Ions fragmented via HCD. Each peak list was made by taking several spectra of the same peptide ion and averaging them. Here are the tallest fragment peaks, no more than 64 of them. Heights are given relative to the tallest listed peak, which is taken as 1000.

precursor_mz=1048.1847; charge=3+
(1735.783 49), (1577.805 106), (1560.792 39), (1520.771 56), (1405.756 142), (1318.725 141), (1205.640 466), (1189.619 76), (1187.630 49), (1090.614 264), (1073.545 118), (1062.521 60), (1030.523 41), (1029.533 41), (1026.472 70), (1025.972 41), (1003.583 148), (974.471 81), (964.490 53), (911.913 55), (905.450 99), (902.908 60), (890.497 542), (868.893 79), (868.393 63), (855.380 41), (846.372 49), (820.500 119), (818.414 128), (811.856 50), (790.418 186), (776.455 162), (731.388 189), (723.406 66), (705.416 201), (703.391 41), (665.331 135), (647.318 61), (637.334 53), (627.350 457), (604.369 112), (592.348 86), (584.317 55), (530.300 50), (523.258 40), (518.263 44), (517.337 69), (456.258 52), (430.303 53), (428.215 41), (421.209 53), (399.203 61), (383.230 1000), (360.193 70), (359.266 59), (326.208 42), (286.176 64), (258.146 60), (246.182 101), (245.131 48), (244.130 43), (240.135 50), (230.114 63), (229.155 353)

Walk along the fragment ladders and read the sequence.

The uncharged mass of the precursor at m/z 1048.1847 (3+) is 3141.532 Da.

Reading from the C-terminal end, the y series starts at water plus a proton (19.018):
y2 246.182: +227.164 = a gap (could be K + V, in either order)
y3 359.266: +113.084 = L/I
y4 430.303: +71.037 = A
y5 517.337: +87.034 = S
y6 604.369: +87.032 = S
y7 705.416: +101.047 = T
y8 776.455: +71.039 = A
y9 890.497: +114.042 = N
y10 1003.583: +113.086 = L/I
y11 1090.614: +87.031 = S
y12 1205.640: +115.026 = D
y13 1318.725: +113.085 = L/I
y14 1405.756: +87.031 = S
y15 1520.771: +115.015 = D
y16 1577.805: +57.034 = G
MH+ minus the last y ion: 1564.73 = a stretch of undetermined residues

b ladder (N-terminus first), start = proton (1.007):
b(n) 456.258: +455.251 = a stretch of undetermined residues
b(n) 584.317: +128.059 = Q
b(n) 731.388: +147.071 = F
b(n) 818.414: +87.026 = S
b(n) 905.450: +87.036 = S

Between the cleavages of b 905.450 and y 1577.805, by the precursor mass: 660.29 = a stretch of undetermined residues

What the steps support is (455.251 Da)QFSS(660.29 Da)GDSLDSLNATSSAL(227.164 Da); they leave the rest open. Read L as L or I.

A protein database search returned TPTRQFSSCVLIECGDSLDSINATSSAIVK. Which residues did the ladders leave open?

TPTR weighs 455.249, for the gap of 455.251.
CVLIEC weighs 660.298, for the gap of 660.29.
VK weighs 227.163, for the gap of 227.164.
Calculated mass 3141.532 Da; observed 3141.532 Da.

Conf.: confident
Identified fragments:
229.155  y2-17
246.182  y2
359.266  y3
430.303  y4
456.258  b4
517.337  y5
584.317  b5
604.369  y6
703.391  a6
705.416  y7
731.388  b6
776.455  y8
790.418  a7
818.414  b7
890.497  y9
905.450  b8
1003.583  y10
1090.614  y11
1187.630  y12-18
1205.640  y12
1318.725  y13
1405.756  y14
1520.771  y15
1560.792  y16-17
1577.805  y16